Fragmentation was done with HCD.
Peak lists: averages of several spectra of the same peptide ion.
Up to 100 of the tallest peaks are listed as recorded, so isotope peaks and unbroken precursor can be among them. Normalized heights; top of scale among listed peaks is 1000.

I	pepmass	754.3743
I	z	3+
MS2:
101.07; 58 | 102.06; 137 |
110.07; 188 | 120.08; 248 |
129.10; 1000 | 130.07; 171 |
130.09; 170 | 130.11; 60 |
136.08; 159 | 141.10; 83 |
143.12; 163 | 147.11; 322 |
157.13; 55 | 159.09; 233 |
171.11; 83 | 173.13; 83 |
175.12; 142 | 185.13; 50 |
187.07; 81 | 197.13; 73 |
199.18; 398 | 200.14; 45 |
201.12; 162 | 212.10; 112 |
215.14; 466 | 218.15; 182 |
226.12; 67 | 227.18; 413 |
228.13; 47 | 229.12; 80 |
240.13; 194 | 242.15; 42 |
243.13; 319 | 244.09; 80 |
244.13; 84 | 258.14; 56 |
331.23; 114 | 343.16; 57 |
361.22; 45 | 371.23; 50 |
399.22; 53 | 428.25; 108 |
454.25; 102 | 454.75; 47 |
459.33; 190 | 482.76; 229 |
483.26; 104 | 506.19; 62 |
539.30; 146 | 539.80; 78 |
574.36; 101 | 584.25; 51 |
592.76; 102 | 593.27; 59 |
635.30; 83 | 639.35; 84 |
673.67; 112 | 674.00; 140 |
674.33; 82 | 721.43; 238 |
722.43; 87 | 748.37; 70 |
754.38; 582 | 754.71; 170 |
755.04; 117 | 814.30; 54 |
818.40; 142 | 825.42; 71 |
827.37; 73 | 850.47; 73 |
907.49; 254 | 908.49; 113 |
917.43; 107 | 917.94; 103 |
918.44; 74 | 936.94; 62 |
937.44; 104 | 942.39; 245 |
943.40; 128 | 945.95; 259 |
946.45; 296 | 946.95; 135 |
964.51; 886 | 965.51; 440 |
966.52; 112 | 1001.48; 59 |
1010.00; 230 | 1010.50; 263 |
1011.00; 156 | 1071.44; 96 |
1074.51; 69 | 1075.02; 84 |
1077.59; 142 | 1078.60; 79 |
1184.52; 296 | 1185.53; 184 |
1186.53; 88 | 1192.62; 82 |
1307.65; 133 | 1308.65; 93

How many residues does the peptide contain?
Residue count: 20.

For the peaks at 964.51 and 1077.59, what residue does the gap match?
Observed difference: 113.08. Matching residue: leucine or isoleucine (L/I). Residue mass: 113.08.

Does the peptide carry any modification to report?
No reportable modification.

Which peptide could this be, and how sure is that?
IEKGPNWEDDLGGEFDKLAK - very strong

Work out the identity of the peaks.
147.11: y1 +K | 218.15: y2 +A | 331.23: y3 +L | 459.33: y4 +K | 574.36: y5 +D | 721.43: y6 +F | 361.22: y6^2+ | 850.47: y7 +E | 907.49: y8 +G | 454.25: y8^2+ | 964.51: y9 +G | 482.76: y9^2+ | 1077.59: y10 +L | 539.30: y10^2+ | 1192.62: y11 +D | 1307.65: y12 +D | 917.43: y16^2+ | 945.95: y17^2+ +G | 1010.00: y18^2+ +K | 673.67: y18^3+ | 1074.51: y19^2+ +E | 243.13: b2 +IE | 371.23: b3 +K | 428.25: b4 +G | 639.35: b6 +PN | 825.42: b7 +W | 1184.52: b10 +EDD | 592.76: b10^2+ | 129.10: y1-18 | 130.09: y1-17 | 200.14: y2-18 | 201.12: y2-17 | 936.94: y17-18^2+ | 1001.48: y18-17^2+ | 937.44: b8-17 | 584.25: b10-17^2+ | 215.14: a2 | 748.37: p-18^3+ | 754.38: p^3+ | 143.12: internal LG-28 | 157.13: internal LA-28 | 171.11: internal LG | 185.13: internal LA | 187.07: internal GE | 212.10: internal PN | 228.13: internal LGG | 229.12: internal DL | 240.13: internal EK-18 | 244.09: internal GGE | 244.13: internal DK | 258.14: internal EK | 343.16: internal DLGG | 102.06: imm. E | 120.08: imm. F | 159.09: imm. W | 130.11: y1-18 isotope | 454.75: y8^2+ isotope | 483.26: y9^2+ isotope | 539.80: y10^2+ isotope | 593.27: b10^2+ isotope | 674.00: y18^3+ isotope | 674.33: y18^3+ 2nd isotope | 722.43: y6 isotope | 754.71: p^3+ isotope | 755.04: p^3+ 2nd isotope | 908.49: y8 isotope | 917.94: y16^2+ isotope | 918.44: y16^2+ 2nd isotope | 946.45: y17^2+ isotope | 946.95: y17^2+ 2nd isotope | 965.51: y9 isotope | 966.52: y9 2nd isotope | 1010.50: y18^2+ isotope | 1011.00: y18^2+ 2nd isotope | 1075.02: y19^2+ isotope | 1078.60: y10 isotope | 1185.53: b10 isotope | 1186.53: b10 2nd isotope | 1308.65: y12 isotope